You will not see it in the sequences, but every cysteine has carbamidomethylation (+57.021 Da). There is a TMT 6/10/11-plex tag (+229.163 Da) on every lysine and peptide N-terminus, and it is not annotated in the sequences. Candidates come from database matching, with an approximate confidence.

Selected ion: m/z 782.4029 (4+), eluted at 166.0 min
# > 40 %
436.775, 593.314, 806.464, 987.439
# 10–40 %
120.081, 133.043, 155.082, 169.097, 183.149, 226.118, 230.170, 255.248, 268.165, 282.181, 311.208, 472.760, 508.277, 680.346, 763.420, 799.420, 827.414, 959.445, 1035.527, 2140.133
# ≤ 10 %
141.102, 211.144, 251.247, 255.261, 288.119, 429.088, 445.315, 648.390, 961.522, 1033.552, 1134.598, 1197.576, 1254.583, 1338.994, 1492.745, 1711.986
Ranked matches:
#1 TFDSFCPLGPALVTADAVNDPHNLGIR (good)
PTMs: only the fixed ones
Intensity explained: 72%
Organism: Cyprinodon variegatus
Neutral mass: 3125.582 Da
Order taken from the database: T1-D3, P7-L8, P10-V13, T14-A17, N19-D20, P21-R27
Annotated peaks: y7 806.464, b6 987.439, b3 593.314, Imm-F 120.081, b4 680.346, b5 827.414, y21 2140.133, Imm-C(cam) 133.043, int PA 169.097, y9 1035.527, int PAL 282.181, int GPA 226.118, a5 799.420, int PL-CO 183.149, intact tag 230.170, int GP 155.082, int PLG 268.165, a6 959.445, int PL 211.144, b8 1197.576, int TAD 288.119, y10 1134.598, y14 1492.745, b9 1254.583, int PA-CO 141.102

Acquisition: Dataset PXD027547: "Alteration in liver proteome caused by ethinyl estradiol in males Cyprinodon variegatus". In terms of species, the sample is from Cyprinodon variegatus. Recorded for this sample: run type: fraction series; material: liver; sex: male; TMT mix: 5 ethinyl estradiol 100 ng/L pools and 5 solvent control (DMSO) pools; time: 7 days exposure. enzyme=trypsin. Run on LTQ Orbitrap Elite.